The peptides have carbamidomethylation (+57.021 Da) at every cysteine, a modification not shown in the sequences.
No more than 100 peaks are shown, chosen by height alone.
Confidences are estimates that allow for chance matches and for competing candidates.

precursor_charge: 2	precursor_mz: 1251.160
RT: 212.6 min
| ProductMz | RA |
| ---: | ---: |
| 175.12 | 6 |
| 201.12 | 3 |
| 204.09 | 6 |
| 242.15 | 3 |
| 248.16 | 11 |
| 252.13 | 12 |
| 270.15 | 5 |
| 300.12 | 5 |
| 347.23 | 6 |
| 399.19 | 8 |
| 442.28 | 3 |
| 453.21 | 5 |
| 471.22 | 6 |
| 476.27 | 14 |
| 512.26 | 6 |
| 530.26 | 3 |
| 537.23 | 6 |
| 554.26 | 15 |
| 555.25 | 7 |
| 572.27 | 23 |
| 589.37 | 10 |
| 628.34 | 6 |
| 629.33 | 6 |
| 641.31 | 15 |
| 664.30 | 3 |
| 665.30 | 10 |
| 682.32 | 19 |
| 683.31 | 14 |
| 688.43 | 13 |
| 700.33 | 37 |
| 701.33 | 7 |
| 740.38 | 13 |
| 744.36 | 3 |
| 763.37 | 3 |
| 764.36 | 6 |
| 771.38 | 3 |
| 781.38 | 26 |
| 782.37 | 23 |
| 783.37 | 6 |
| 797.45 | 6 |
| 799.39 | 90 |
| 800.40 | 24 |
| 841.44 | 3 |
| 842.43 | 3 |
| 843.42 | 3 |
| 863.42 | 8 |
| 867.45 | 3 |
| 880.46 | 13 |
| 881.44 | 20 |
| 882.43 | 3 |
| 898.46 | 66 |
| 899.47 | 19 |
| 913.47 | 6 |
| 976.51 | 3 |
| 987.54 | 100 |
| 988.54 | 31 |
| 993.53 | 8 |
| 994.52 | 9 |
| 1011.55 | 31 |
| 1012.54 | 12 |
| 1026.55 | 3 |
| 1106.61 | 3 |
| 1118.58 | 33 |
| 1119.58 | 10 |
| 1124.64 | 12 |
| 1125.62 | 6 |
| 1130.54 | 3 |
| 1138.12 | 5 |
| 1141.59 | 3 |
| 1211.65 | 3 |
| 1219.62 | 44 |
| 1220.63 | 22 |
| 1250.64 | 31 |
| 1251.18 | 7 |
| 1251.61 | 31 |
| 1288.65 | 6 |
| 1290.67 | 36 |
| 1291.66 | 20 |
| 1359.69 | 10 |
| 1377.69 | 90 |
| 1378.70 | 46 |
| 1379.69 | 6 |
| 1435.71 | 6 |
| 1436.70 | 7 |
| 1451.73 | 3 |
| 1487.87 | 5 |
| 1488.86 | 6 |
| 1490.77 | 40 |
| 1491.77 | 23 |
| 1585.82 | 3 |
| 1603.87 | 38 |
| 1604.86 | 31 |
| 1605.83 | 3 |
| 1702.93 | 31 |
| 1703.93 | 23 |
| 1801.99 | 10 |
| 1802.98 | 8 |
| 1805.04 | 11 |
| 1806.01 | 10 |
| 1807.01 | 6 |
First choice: (ac)-LNSNTQVVLLSATMPSDVLEVTK 0.99
Modified residues: acetylation on the N-terminus | Elemental formula: C108H185N27O38S | Calculated mass: 2500.3095 Da | Explained intensity: 81% | Backbone bonds with an ion: 16 of 22 | Measured neutral mass: 2500.305 Da
Peak identities: 201.12 [internal LS] | 242.15 [a2] | 248.16 [y2] | 252.13 [b2-H2O] | 270.15 [b2] | 300.12 [internal PSD] | 347.23 [y3] | 399.19 [internal PSDV] | 453.21 [b4-H2O] | 471.22 [b4] | 476.27 [y4] | 554.26 [b5-H2O] | 555.25 [b5-NH3] | 572.27 [b5] | 641.31 [internal PSDVLE] | 682.32 [b6-H2O] | 683.31 [b6-NH3] | 688.43 [y6] | 700.33 [b6] | 701.33 [b6 isotope] | 781.38 [b7-H2O] | 782.37 [b7-NH3] | 783.37 [b7-NH3 isotope] | 799.39 [b7] | 800.40 [b7 isotope] | 880.46 [b8-H2O] | 881.44 [b8-NH3] | 898.46 [b8] | 899.47 [b8 isotope] | 987.54 [y9] | 988.54 [y9 isotope] | 993.53 [b9-H2O] | 994.52 [b9-NH3] | 1011.55 [b9] | 1012.54 [b9 isotope] | 1106.61 [b10-H2O] | 1118.58 [y10] | 1119.58 [y10 isotope] | 1124.64 [b10] | 1211.65 [b11] | 1219.62 [y11] | 1220.63 [y11 isotope] | 1290.67 [y12] | 1291.66 [y12 isotope] | 1359.69 [y13-H2O] | 1377.69 [y13] | 1378.70 [y13 isotope] | 1379.69 [y13 2nd isotope] | 1490.77 [y14] | 1491.77 [y14 isotope] | 1603.87 [y15] | 1604.86 [y15 isotope] | 1702.93 [y16] | 1703.93 [y16 isotope] | 1801.99 [y17]

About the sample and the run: Origin (species): Homo sapiens. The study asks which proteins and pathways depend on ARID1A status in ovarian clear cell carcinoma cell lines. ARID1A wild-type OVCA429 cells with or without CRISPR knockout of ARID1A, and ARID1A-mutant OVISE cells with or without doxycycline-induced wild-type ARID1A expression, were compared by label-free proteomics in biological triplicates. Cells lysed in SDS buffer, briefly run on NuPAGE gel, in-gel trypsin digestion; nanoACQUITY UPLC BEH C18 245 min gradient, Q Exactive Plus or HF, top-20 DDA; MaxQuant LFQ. The sample: strain: OVISE; material: cultured cells; genotype: ARID1A mutant with tet-inducible wild-type ARID1A; treatment: vehicle (DMSO); time: 96 h; medium: RPMI 1640 with 10% fetal calf serum. Digestion protease: trypsin. The peptide ions were fragmented by HCD.